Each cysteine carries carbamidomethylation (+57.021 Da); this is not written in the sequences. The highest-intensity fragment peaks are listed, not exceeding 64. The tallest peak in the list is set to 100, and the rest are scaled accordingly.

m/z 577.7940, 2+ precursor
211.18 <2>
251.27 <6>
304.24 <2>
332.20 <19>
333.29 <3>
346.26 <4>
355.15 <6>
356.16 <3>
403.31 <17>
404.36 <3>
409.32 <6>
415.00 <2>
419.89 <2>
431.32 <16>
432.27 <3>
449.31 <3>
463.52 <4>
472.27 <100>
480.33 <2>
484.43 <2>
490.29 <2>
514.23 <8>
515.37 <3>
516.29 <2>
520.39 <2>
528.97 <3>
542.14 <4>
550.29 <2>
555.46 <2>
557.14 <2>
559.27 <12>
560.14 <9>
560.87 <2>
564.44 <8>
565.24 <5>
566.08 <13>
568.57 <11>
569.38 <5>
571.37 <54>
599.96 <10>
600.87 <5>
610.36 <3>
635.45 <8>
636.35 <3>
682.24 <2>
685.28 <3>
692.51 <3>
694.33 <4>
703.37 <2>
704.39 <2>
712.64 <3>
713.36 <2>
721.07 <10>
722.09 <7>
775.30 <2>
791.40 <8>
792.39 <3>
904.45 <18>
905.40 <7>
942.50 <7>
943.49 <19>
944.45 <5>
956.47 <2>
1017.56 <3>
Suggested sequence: HLLGVSDEER (90%)
PTMs: none; Calculated monoisotopic mass: 1153.5728 Da; Precursor error: +0.6 ppm; Matched intensity: 17%; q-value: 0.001; Protein match: Peptidase M16C associated domain-containing protein (CHLRE_01g020918v5, A0A2K3E651)
Identified fragments: 251.27: b2, 304.24: y2, 346.26: b3-18, 403.31: b4-18, 404.36: b4-18 iso1, 520.39: b5, 635.45: y5, 636.35: y5 iso1, 791.40: y7, 792.39: y7 iso1, 904.45: y8, 905.40: y8 iso1, 1017.56: y9

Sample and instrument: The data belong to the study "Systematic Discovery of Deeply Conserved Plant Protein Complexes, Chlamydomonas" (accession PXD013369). Species of origin: Chlamydomonas reinhardtii. Protein digestion was performed with trypsin. Fragmentation = CID. Fragment m/z values are accurate only to about 0.5.